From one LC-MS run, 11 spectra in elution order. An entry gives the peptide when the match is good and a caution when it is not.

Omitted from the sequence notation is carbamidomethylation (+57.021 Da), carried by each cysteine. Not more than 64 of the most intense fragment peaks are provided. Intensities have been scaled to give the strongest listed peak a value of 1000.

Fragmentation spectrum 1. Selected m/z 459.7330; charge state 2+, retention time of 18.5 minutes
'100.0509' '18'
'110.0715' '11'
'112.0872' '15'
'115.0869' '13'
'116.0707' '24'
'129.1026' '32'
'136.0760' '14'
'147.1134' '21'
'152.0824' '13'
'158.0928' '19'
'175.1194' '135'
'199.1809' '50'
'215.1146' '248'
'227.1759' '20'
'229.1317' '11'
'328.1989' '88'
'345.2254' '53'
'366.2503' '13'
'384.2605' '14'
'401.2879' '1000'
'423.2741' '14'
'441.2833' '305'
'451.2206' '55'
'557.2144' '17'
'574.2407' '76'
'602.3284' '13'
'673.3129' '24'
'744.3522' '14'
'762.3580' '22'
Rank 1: RCAADVAR
Reliability: confident, 99%
Mods: only the fixed ones
Precursor error: +1.4 ppm
Cleavages seen: 5 of 7
Identified fragments: y1 = 175.1194, y3-NH3 = 328.1989, b5 = 574.2407, parent-NH3++ = 451.2206, y3 = 345.2254, b6 = 673.3129, y7 = 762.3580, y1-NH3 = 158.0928, b5-NH3 = 557.2144, imm. R-NH3 = 112.0872, b7 = 744.3522, y6 = 602.3284, y2-NH3 = 229.1317

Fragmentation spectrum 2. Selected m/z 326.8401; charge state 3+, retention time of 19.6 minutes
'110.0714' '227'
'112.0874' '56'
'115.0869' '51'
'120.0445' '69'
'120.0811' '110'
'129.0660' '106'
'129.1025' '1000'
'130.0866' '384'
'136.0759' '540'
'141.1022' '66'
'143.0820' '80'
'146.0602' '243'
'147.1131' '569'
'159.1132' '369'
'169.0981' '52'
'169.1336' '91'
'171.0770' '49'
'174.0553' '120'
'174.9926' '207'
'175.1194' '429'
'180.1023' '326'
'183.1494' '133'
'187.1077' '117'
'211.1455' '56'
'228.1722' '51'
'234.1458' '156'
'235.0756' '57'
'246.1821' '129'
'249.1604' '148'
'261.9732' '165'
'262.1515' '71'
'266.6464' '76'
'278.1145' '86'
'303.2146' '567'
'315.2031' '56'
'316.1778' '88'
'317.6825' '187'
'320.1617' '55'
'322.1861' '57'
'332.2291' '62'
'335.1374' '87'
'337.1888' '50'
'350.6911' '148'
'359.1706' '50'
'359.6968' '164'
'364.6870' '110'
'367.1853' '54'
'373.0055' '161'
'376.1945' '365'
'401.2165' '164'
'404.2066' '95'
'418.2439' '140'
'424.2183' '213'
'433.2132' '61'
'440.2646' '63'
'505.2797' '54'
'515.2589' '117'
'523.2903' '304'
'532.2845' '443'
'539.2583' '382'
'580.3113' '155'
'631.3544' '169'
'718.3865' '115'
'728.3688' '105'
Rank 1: LM[Oxidation]SVNDKR
Reliability: confident, 99%
Mods: oxidation on M2
Precursor error: +2.1 ppm
Cleavages seen: 7 of 7
Identified fragments: y2 = 303.2146, y4 = 532.2845, y1 = 175.1194, y5 = 631.3544, y6++ = 359.6968, y3-NH3 = 401.2165, y6-H2O++ = 350.6911, y3 = 418.2439, y4-NH3 = 515.2589, y6 = 718.3865, y5++ = 316.1778, y4++ = 266.6464, y7++ = 433.2132, imm. R-NH3 = 112.0874, a3 = 320.1617

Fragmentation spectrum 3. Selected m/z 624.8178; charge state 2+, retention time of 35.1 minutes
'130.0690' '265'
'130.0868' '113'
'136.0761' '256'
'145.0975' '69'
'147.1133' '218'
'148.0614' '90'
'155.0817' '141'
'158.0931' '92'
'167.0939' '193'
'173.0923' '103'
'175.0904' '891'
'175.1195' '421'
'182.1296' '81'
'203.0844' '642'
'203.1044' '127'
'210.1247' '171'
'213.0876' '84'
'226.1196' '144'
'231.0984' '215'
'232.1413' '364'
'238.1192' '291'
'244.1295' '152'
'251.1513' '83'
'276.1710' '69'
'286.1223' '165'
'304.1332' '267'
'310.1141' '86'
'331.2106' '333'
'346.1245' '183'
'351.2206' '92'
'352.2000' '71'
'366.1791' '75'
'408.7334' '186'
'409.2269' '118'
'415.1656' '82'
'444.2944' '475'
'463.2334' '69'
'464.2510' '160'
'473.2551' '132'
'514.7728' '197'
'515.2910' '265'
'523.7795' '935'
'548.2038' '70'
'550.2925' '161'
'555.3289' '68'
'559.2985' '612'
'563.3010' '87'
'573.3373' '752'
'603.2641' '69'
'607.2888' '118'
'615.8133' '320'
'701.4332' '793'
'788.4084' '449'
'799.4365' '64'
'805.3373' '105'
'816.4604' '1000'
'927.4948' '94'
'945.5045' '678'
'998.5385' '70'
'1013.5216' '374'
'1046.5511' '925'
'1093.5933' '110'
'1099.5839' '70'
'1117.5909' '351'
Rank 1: MATEDKEIVGR
Reliability: confident, 99%
Mods: none
Precursor error: +2.4 ppm
Cleavages seen: 10 of 10
Identified fragments: y7 = 816.4604, y9++ = 523.7795, y9 = 1046.5511, a2 = 175.0904, y6 = 701.4332, y5 = 573.3373, y8 = 945.5045, b2 = 203.0844, y10++ = 559.2985, y4 = 444.2944, y1 = 175.1195, y2 = 232.1413, y10 = 1117.5909, y3 = 331.2106, parent-H2O++ = 615.8133, b3 = 304.1332, internal TE = 231.0984, y9-H2O++ = 514.7728, y7++ = 408.7334, internal TED = 346.1245, b3-H2O = 286.1223, y10-H2O++ = 550.2925, y8-H2O++ = 464.2510, internal DK = 244.1295, internal AT-H2O = 155.0817, y8++ = 473.2551, internal TE-CO = 203.1044, b7 = 805.3373, internal AT = 173.0923, y8-H2O = 927.4948, y6++ = 351.2206, y1-NH3 = 158.0931, internal TE-H2O = 213.0876, b4-H2O = 415.1656, b5 = 548.2038, y10-H2O = 1099.5839, internal AT-CO = 145.0975, y5-H2O = 555.3289, y7-NH3 = 799.4365

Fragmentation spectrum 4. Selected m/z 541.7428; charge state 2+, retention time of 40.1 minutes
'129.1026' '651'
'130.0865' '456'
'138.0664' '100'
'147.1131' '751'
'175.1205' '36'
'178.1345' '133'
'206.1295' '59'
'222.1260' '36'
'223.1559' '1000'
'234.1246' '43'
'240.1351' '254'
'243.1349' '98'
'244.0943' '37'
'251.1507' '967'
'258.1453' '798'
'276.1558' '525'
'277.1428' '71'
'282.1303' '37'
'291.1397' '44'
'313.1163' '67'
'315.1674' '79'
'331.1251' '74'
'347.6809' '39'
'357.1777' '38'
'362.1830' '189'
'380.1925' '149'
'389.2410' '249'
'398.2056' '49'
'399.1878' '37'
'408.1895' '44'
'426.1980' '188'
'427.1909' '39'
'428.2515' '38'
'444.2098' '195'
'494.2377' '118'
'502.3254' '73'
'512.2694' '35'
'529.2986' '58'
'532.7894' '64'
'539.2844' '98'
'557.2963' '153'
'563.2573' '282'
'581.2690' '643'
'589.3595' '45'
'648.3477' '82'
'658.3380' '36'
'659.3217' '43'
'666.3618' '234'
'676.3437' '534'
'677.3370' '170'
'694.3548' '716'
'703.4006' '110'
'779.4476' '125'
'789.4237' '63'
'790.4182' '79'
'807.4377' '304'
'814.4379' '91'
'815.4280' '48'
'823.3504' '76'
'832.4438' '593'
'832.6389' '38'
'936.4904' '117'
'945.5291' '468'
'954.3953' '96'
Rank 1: no confident match
Several fragments fit a peptide of similar m/z: HLENSLIEK, 2+, precursor 541.80. Ions: y1 = 147.1131, b2 = 251.1507, y2 = 276.1558, b3 = 380.1925, y3 = 389.2410, b4 = 494.2377, y4 = 502.3254, b5 = 581.2690, y5 = 589.3595, b6 = 694.3548, y6 = 703.4006, b7 = 807.4377, y7 = 832.4438, y8 = 945.5291

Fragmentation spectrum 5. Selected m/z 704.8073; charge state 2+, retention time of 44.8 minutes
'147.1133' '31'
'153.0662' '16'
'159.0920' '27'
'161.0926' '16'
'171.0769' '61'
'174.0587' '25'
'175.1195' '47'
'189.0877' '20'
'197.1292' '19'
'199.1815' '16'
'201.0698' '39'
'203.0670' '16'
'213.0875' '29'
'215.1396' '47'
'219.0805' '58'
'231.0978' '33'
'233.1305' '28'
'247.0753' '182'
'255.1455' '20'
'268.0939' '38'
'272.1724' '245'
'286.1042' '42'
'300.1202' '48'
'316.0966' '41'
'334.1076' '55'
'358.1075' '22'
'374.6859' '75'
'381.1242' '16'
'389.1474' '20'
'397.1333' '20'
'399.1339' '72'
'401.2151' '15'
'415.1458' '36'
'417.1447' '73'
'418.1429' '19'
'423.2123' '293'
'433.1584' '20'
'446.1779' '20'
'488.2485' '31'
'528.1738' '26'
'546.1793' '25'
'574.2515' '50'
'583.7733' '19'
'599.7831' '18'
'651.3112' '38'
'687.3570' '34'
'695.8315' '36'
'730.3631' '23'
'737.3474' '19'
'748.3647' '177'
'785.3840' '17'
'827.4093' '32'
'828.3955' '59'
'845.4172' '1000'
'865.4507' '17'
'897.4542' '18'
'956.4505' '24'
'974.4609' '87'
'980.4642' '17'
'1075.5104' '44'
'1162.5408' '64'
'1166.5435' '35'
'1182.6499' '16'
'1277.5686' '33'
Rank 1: MDSTEPPYSEPR
Reliability: confident, 99%
Mods: none
Precursor error: +1.7 ppm
Cleavages seen: 11 of 11
Identified fragments: y7 = 845.4172, y7++ = 423.2123, y2 = 272.1724, b2 = 247.0753, y6 = 748.3647, y8 = 974.4609, y6++ = 374.6859, b4-H2O = 417.1447, y10 = 1162.5408, internal ST-H2O = 171.0769, y7-NH3 = 828.3955, a2 = 219.0805, b3 = 334.1076, internal PPYSE = 574.2515, y1 = 175.1195, y9 = 1075.5104, b3-H2O = 316.0966, y5 = 651.3112, internal TE = 231.0978, y11 = 1277.5686, y7-H2O = 827.4093, y4 = 488.2485, internal TE-H2O = 213.0875, y8-H2O = 956.4505, y2-NH3 = 255.1455, internal DSTE = 433.1584, internal ST = 189.0877, internal DS = 203.0670, internal ST-CO = 161.0926, y3 = 401.2151

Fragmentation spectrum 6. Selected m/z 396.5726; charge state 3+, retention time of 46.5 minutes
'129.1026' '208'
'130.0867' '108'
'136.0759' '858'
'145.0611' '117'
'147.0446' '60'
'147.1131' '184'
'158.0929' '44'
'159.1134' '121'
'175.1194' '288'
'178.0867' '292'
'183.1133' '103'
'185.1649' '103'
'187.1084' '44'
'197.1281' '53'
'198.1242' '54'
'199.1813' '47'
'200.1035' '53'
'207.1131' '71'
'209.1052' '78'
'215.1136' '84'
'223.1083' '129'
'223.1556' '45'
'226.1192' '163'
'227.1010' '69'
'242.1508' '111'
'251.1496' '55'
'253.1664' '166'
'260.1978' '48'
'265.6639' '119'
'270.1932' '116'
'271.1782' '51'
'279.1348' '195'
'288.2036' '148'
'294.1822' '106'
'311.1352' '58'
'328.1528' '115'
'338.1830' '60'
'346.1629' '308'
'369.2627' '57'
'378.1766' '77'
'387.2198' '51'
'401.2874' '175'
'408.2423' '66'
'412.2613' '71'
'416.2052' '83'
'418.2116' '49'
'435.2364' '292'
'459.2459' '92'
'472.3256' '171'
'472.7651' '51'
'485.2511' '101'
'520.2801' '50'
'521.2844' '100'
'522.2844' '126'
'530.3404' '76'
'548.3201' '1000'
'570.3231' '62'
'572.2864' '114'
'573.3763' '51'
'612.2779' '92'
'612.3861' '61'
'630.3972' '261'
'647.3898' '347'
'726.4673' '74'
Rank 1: AHHLVGTALLR
Reliability: confident, 99%
Mods: none
Precursor error: +2.1 ppm
Cleavages seen: 9 of 10
Identified fragments: b3 = 346.1629, y1 = 175.1194, y6 = 630.3972, y3 = 401.2874, y4 = 472.3256, y2 = 288.2036, y2-H2O = 270.1932, b3-H2O = 328.1528, b4 = 459.2459, b2 = 209.1052, y6-H2O = 612.3861, y2-NH3 = 271.1782, y5 = 573.3763, y1-NH3 = 158.0929

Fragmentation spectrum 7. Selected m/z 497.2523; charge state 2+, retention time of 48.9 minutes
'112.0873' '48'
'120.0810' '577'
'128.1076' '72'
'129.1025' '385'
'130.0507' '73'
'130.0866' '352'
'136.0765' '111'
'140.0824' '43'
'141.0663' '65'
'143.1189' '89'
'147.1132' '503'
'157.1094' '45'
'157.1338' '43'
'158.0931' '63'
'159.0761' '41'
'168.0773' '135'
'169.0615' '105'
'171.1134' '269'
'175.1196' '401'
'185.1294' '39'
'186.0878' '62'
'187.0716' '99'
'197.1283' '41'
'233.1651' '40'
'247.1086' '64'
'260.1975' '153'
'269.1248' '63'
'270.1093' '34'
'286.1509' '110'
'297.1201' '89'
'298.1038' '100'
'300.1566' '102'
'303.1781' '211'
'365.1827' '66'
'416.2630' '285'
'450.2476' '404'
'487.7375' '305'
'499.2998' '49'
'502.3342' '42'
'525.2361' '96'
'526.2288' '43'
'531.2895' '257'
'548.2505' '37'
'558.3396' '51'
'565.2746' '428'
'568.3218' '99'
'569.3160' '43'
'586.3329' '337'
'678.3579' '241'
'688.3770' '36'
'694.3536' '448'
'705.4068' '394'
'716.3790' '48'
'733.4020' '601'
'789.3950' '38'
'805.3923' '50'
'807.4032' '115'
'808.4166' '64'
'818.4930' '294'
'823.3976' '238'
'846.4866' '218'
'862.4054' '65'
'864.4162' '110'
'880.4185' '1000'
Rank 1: LGEYDLQR
Reliability: confident, 99%
Mods: none
Precursor error: -2.7 ppm
Cleavages seen: 7 of 7
Identified fragments: y7 = 880.4185, y5 = 694.3536, y1 = 175.1196, y3 = 416.2630, b2 = 171.1134, y4 = 531.2895, y6 = 823.3976, y2 = 303.1781, imm. Y = 136.0765, y2-NH3 = 286.1509, b3 = 300.1566, a2 = 143.1189, y7-H2O = 862.4054, y1-NH3 = 158.0931, y6-H2O = 805.3923, imm. R-NH3 = 112.0873, y1-H2O = 157.1094

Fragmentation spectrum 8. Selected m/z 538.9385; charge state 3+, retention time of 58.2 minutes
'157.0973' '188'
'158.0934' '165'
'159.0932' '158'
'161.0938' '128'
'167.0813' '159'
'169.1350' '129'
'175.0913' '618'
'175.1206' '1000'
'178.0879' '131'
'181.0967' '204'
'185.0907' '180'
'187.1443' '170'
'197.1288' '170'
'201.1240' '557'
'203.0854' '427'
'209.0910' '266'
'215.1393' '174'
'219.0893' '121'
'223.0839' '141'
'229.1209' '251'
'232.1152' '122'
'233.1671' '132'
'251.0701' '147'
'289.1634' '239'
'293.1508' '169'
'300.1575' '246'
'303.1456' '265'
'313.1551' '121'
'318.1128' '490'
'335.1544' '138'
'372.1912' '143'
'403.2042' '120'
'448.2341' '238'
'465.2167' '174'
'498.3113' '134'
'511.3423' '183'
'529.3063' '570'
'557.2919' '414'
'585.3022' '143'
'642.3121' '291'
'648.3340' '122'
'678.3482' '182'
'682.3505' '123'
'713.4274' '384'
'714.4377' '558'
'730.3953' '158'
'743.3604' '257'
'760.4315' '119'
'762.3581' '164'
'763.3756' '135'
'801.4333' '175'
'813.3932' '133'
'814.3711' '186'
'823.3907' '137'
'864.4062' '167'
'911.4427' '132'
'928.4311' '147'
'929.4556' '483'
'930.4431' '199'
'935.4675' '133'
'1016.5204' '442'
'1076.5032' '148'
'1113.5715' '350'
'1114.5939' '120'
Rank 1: MADIAPSGAATMHTIK
Reliability: fairly confident, 90%
Mods: none
Precursor error: +1.9 ppm
Cleavages seen: 7 of 15
Identified fragments: a2 = 175.0913, b3 = 318.1128, y10 = 1016.5204, b2 = 203.0854, y11++ = 557.2919, y11 = 1113.5715, internal ADI = 300.1575, b9 = 814.3711, y7 = 801.4333, y6 = 730.3953, y4 = 498.3113

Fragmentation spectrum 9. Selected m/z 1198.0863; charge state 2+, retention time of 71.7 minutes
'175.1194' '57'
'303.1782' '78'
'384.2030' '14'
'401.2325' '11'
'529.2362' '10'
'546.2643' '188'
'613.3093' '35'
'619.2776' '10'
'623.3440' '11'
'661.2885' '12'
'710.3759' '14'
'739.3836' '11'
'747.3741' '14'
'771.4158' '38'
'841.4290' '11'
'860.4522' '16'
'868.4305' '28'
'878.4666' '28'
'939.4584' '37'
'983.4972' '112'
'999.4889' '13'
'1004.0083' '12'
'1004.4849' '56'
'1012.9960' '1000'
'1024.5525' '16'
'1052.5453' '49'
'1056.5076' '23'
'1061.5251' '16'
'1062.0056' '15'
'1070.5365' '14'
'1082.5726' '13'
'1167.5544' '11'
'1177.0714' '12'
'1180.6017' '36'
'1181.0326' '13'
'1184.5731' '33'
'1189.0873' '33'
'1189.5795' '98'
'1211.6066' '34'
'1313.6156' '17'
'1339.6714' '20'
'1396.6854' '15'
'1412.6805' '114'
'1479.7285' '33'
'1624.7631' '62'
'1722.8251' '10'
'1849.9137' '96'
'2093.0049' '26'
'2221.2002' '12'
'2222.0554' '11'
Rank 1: VVGDPFRPDVEQGPQIDNEQR
Reliability: confident, 99%
Mods: none
Precursor error: +0.7 ppm
Cleavages seen: 12 of 20
Identified fragments: y17++ = 1012.9960, y4 = 546.2643, y12 = 1412.6805, b9 = 983.4972, parent-NH3++ = 1189.5795, b17 = 1849.9137, y2 = 303.1782, y14 = 1624.7631, y1 = 175.1194, y17-NH3++ = 1004.4849, b7 = 771.4158, internal PFRPD = 613.3093, b11 = 1211.6066, y10 = 1184.5731, parent-H2O++ = 1189.0873, b19 = 2093.0049, y9 = 1056.5076, b12 = 1339.6714, y11 = 1313.6156, y18-NH3++ = 1062.0056, b13 = 1396.6854, b14++ = 747.3741, b10 = 1082.5726, y8 = 999.4889, y5 = 661.2885, internal PFR = 401.2325, y4-NH3 = 529.2362

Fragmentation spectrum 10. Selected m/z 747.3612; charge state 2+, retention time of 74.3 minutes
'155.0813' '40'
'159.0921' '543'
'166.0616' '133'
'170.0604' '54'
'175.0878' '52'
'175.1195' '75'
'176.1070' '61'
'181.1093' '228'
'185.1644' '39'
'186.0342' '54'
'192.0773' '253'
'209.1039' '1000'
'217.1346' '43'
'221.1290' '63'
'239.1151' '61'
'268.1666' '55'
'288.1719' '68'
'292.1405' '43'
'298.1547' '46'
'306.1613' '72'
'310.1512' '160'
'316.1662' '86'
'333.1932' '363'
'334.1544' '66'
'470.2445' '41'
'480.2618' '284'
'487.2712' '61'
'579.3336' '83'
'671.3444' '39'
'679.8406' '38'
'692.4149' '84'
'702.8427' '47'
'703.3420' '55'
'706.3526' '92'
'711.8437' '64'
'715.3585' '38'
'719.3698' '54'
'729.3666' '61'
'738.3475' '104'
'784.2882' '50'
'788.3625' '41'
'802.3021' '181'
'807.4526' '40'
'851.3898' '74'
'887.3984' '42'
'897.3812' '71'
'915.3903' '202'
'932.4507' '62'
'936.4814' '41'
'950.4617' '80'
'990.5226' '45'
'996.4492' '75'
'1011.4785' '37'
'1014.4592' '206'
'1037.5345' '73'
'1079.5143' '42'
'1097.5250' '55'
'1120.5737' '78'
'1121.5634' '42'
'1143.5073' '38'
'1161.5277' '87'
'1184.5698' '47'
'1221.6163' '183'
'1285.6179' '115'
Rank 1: AHTM[Oxidation]TEDIVFWK
Reliability: confident, 99%
Mods: oxidation on M4
Precursor error: +3.9 ppm
Cleavages seen: 9 of 11
Identified fragments: b2 = 209.1039, imm. W = 159.0921, y2 = 333.1932, y3 = 480.2618, a2 = 181.1093, b9 = 1014.4592, b8 = 915.3903, y10-CH4SO = 1221.6163, b7 = 802.3021, b3 = 310.1512, y10 = 1285.6179, b10 = 1161.5277, y2-NH3 = 316.1662, y5 = 692.4149, y4 = 579.3336, b9-CH4SO = 950.4617, y9-CH4SO = 1120.5737, b9-H2O = 996.4492, b8-CH4SO = 851.3898, y8 = 1037.5345, internal FW-CO = 306.1613, b8-H2O = 897.3812, internal FW = 334.1544, y11++ = 711.8437, internal HT = 239.1151, b10-CH4SO = 1097.5250, y11-H2O++ M+1 = 703.3420, b7-H2O = 784.2882, y11-H2O++ = 702.8427, y9 = 1184.5698, b3-H2O = 292.1405, a8 = 887.3984, y7 = 936.4814, parent-CH4SO++ = 715.3585, y11-CH4SO++ = 679.8406, b10-H2O = 1143.5073

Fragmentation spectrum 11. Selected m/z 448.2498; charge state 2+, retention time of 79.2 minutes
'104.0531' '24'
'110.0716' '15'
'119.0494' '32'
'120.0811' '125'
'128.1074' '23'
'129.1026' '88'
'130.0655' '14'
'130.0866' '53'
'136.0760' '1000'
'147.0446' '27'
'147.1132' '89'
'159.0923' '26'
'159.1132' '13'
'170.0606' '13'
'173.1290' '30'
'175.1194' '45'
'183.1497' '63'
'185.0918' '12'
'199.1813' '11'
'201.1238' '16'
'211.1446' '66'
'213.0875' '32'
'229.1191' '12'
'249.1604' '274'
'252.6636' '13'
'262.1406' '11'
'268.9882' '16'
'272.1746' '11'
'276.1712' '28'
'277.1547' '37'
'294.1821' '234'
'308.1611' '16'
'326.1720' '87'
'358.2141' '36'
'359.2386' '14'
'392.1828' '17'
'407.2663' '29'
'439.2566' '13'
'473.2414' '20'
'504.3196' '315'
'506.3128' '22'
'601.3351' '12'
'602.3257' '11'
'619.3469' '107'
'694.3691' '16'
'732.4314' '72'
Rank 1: YLDPIFK
Reliability: confident, 99%
Mods: none
Precursor error: -0.1 ppm
Cleavages seen: 6 of 6
Identified fragments: imm. Y = 136.0760, y4 = 504.3196, a2 = 249.1604, y2 = 294.1821, imm. F = 120.0811, y5 = 619.3469, y1 = 147.1132, y1-H2O = 129.1026, internal LDP = 326.1720, y6 = 732.4314, internal PI = 211.1446, internal PI-CO = 183.1497, y1-NH3 = 130.0866, b2 = 277.1547, internal PIF = 358.2141, internal DP = 213.0875, y3 = 407.2663, y2-H2O = 276.1712, internal DPIF = 473.2414, b3 = 392.1828, internal LD-CO = 201.1238, y4++ = 252.6636, internal LDPI = 439.2566, y5-H2O = 601.3351, internal LD = 229.1191, internal DP-CO = 185.0918, b5 = 602.3257

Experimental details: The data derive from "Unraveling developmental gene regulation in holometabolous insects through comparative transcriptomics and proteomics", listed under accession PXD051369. The biological source of the sample is Bombyx mori. Sample details: material: whole animal; time: pupa, day 3 post-pupation; stage: pupa. The protein sample was treated with trypsin for digestion. For these measurements the instrument was Orbitrap Exploris 480 and fragmentation was done by HCD.